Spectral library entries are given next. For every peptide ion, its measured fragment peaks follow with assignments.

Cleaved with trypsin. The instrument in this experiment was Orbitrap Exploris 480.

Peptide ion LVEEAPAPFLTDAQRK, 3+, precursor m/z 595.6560
120.080 = 926 immonium F
129.066 = 133
129.102 = 887 y1-H2O
130.087 = 122 y1-NH3
136.075 = 696
141.102 = 227
143.118 = 181
147.112 = 372 y1
155.081 = 150
157.133 = 223
159.076 = 163
159.091 = 188
169.097 = 350
171.112 = 209
173.128 = 234
175.118 = 711
183.148 = 142
185.092 = 164
185.128 = 171
185.164 = 999 a2
186.088 = 126
187.144 = 189
191.118 = 126
197.128 = 134
199.180 = 539
200.140 = 168
201.086 = 164
201.122 = 352
207.112 = 115
213.087 = 113
213.159 = 392 b2
215.138 = 190
226.117 = 144
226.549 = 907
227.175 = 313
228.133 = 156
229.118 = 165
240.134 = 172 APA internal
242.149 = 134
245.127 = 165
259.092 = 144
355.068 = 229
356.065 = 123
357.068 = 286
358.066 = 117
538.296 = 656 y9++
622.342 = 358 y11++
658.361 = 144
713.383 = 138 y13-H2O++
718.385 = 277 y6
745.378 = 119
766.343 = 159
831.463 = 190 y7
865.418 = 183
866.432 = 118
947.496 = 126
963.475 = 160
964.472 = 331
976.513 = 117
978.521 = 113 y8
1005.502 = 146
1075.582 = 628 y9
1146.616 = 171 y10
1243.668 = 169 y11
Certainty: 0.99

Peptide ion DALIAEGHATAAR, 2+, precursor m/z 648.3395
129.102 = 174
136.075 = 114
136.362 = 56
140.598 = 54
158.093 = 54 y1-NH3
159.077 = 77 a2
174.483 = 77
175.119 = 318 y1
176.965 = 54
186.089 = 75
187.070 = 382 b2
199.180 = 75
226.536 = 362
226.567 = 264
246.153 = 63 y2
255.134 = 81
272.161 = 84 a3
279.948 = 70
300.155 = 680 b3
341.928 = 58
413.238 = 141 b4
418.239 = 89 y4
434.235 = 101
442.223 = 219 y9++
489.271 = 112 y5
498.764 = 226 y10++
555.311 = 87 y11++
555.801 = 76
626.338 = 120 y6
631.273 = 76
683.354 = 456 y7
812.400 = 351 y8
866.406 = 81 y9-NH3
883.237 = 115
883.436 = 999 y9
996.512 = 355 y10
997.529 = 183
Certainty: 0.99

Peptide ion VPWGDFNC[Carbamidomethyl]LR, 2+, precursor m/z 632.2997
120.080 = 999 immonium F
125.070 = 204
129.101 = 519
130.065 = 143
130.085 = 176
136.074 = 807
141.064 = 93
143.117 = 200
147.112 = 358
155.080 = 144
157.096 = 102
157.132 = 232
158.093 = 96 y1-NH3
159.076 = 127
159.091 = 433 immonium W
169.096 = 109
169.133 = 295 a2
171.112 = 194
171.147 = 110
173.127 = 173
175.118 = 734 y1
175.799 = 73
175.854 = 81
177.102 = 79
183.113 = 132
185.090 = 106
185.128 = 160
185.164 = 233
187.106 = 138
187.143 = 185
191.116 = 81
197.126 = 281 b2
199.179 = 238
200.138 = 136
201.122 = 301
213.157 = 103
215.137 = 213
216.100 = 81
226.557 = 920
227.174 = 119
228.134 = 159
229.117 = 109
233.164 = 141
243.132 = 109
263.104 = 82
284.136 = 135
372.156 = 85
372.220 = 90
429.235 = 88
582.759 = 225 y9++
583.264 = 250 y9++ iso1
677.846 = 114
689.346 = 95
709.343 = 232 y5
819.440 = 118
824.365 = 150 y6
851.482 = 93
881.387 = 657 y7
922.463 = 134
1063.518 = 114
1067.464 = 676 y8
1078.529 = 110
1164.495 = 126
Certainty: 0.99

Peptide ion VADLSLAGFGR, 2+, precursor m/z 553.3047
120.081 = 869 immonium F
129.067 = 85
129.102 = 555
130.065 = 74
130.086 = 76
136.075 = 490
141.065 = 52
141.102 = 67
143.081 = 51
143.118 = 330 a2
147.113 = 181
155.081 = 50
157.134 = 176
158.092 = 73 y1-NH3
159.092 = 185
159.112 = 53
169.133 = 86
170.061 = 45
171.113 = 265 b2
173.128 = 109
175.119 = 439 y1
177.101 = 64
183.113 = 91
183.150 = 94
185.130 = 119
185.164 = 76
187.071 = 56
187.109 = 63
187.144 = 106
191.118 = 77
197.129 = 91
199.108 = 63
199.181 = 140
200.139 = 65
201.123 = 281
205.097 = 57
207.113 = 50
215.138 = 111
226.118 = 56
226.550 = 999
227.172 = 55
228.133 = 49
233.163 = 63
244.092 = 49
255.145 = 51
274.187 = 74
282.179 = 55
286.140 = 211 b3
287.139 = 57
294.181 = 51
300.155 = 48 ADL internal
349.896 = 49
436.230 = 92 y4
507.269 = 158 y5
620.356 = 101 y6
621.352 = 49
692.384 = 52
707.377 = 235 y7
743.452 = 67
808.462 = 68
820.466 = 105 y8
935.493 = 233 y9
1006.538 = 113 y10
Certainty: 0.99

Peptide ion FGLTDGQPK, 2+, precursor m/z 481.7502
120.081 = 999 immonium F
129.066 = 62
129.102 = 506 y1-H2O
130.086 = 142 y1-NH3
133.043 = 52
136.075 = 381
141.102 = 64
143.081 = 53
143.117 = 205
145.097 = 100
147.113 = 137 y1
155.081 = 64
157.098 = 68
157.133 = 289
158.093 = 97
159.077 = 68
159.092 = 86
169.133 = 67
171.113 = 135
173.092 = 108
173.128 = 163
175.119 = 515
177.102 = 103 a2
183.113 = 98
183.149 = 56
185.128 = 110
185.164 = 62
187.071 = 78
187.144 = 107
191.118 = 78
196.145 = 51
197.128 = 91
199.181 = 109
200.102 = 50
200.140 = 64
201.123 = 182
205.097 = 128 b2
215.139 = 94
219.113 = 56
219.150 = 77
226.118 = 54
226.550 = 672
228.133 = 53
233.164 = 79
244.136 = 53
244.165 = 253 y2
246.155 = 52
265.118 = 65
289.160 = 64
303.179 = 51
429.244 = 87 y4
544.276 = 51 y5
559.315 = 117
577.308 = 306
591.275 = 49 b6
645.319 = 182 y6
646.334 = 56
672.382 = 50
674.321 = 69
758.405 = 69 y7
778.403 = 54
779.378 = 147
815.426 = 105 y8
888.397 = 50
Certainty: 0.99